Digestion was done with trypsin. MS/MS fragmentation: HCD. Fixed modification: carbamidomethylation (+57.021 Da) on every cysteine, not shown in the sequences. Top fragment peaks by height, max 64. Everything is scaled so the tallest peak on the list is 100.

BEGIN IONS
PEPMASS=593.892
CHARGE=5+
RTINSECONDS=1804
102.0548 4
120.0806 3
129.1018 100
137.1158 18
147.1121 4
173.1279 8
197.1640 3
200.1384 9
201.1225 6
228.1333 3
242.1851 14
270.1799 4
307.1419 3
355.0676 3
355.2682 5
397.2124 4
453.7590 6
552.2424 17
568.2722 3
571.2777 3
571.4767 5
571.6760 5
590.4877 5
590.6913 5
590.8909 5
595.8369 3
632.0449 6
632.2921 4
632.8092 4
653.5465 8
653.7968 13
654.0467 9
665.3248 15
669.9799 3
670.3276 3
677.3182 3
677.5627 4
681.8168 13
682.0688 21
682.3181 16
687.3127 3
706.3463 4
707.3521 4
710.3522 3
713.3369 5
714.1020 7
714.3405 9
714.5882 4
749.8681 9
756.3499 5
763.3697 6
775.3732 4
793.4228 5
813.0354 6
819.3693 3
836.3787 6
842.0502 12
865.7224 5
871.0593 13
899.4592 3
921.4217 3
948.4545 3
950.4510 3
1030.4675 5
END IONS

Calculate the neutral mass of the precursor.
A neutral mass of 2964.424 Da follows from (m/z − 1.00728) × 5.

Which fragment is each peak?
147.1121: y1 +K; 307.1419: y2 +C; 552.2424: y5 +GTS; 665.3248: y6 +I; 793.4228: y7 +K; 397.2124: y7(2+); 453.7590: y8(2+) +I; 632.8092: y11(2+) +NDE; 819.3693: y14(2+) +EED; 813.0354: y21(3+); 842.0502: y22(3+) +S; 871.0593: y23(3+) +S; 571.2777: y25(5+) +KL; 242.1851: b2 +LK; 355.2682: b3 +L; 1030.4675: b18(2+); 687.3127: b18(3+); 129.1018: y1-H2O; 681.8168: y12-NH3(2+); 590.4877: p-NH3(5+); 102.0548: immonium E; 571.4767: y25(5+) isotope; 571.6760: y25(5+) 2nd isotope; 590.6913: p-NH3(5+) isotope; 590.8909: p-NH3(5+) 2nd isotope; 682.3181: y12-NH3(2+) isotope

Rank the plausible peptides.
LKLSSGNEENKKEEDNDEIKIGTSCK
ID confidence: confident, 99%